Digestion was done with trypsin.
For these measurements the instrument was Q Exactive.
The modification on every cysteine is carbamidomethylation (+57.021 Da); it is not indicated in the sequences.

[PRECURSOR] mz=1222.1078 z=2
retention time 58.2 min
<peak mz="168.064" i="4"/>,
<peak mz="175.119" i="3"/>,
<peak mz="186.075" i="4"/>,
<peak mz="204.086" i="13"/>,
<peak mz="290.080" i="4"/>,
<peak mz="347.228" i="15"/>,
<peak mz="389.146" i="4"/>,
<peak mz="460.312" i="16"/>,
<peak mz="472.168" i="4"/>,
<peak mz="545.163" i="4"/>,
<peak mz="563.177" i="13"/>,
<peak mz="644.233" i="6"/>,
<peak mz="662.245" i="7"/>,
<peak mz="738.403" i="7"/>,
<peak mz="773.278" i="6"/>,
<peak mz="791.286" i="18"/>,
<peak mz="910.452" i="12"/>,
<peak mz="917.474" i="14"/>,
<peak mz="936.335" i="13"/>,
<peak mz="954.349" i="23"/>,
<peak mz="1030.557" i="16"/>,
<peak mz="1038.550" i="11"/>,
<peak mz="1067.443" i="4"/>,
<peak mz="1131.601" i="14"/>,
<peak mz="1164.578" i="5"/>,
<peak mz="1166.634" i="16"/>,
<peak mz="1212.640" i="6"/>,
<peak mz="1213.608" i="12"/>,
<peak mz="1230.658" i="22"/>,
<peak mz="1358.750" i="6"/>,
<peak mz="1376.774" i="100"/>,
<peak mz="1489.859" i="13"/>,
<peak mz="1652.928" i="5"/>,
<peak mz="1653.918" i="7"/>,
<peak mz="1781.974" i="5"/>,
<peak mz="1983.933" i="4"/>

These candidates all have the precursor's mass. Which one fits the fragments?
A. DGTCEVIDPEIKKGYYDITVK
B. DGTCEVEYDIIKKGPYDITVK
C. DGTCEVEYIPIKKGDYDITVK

Option C: DGTCEVEYIPIKKGDYDITVK.

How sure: 0.99
Assignments:
347.228  y(3)
460.312  y(4)
738.403  y(6)
910.452  y(8)
1038.550  y(9)
1166.634  y(10)
1376.774  y(12)
1489.859  y(13)
1652.928  y(14)
1781.974  y(15)
1164.578  y(20)²⁺
563.177  b(5)
662.245  b(6)
791.286  b(7)
954.349  b(8)
1067.443  b(9)
1358.750  y(12)-H2O
545.163  b(5)-H2O
644.233  b(6)-H2O
773.278  b(7)-H2O
936.335  b(8)-H2O
1213.608  parent-NH3²⁺
290.080  int. CE
389.146  int. CEV
1653.918  y(14) isotope